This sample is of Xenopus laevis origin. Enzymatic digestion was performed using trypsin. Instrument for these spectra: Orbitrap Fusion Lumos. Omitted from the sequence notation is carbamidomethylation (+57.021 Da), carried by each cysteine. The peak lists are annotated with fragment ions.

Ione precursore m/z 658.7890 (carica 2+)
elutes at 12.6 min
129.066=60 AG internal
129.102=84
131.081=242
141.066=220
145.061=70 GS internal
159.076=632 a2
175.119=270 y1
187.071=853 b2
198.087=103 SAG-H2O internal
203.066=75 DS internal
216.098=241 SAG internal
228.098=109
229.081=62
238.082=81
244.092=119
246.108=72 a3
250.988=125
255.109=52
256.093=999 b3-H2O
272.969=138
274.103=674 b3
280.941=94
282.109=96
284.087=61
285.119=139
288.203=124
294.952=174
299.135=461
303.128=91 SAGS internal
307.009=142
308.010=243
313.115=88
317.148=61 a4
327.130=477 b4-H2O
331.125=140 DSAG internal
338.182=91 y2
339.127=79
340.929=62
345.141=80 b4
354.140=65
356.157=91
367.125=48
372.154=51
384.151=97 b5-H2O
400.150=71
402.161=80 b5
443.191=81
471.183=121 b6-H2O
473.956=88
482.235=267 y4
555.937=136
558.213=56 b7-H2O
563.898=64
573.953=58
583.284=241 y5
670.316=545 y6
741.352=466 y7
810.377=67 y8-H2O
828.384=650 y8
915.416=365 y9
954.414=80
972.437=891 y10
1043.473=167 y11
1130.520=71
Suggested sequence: ADSAGSSASTGSYR
Reliability: very strong, 99%
Molecular formula: C51H81N17O24; Precursor mass error: -0.4 ppm; Bonds covered: 11 of 13; Taxon: Xenopus laevis; Precursor neutral mass: 1315.563 Da; Order taken from the database: A1-D2, G11-S12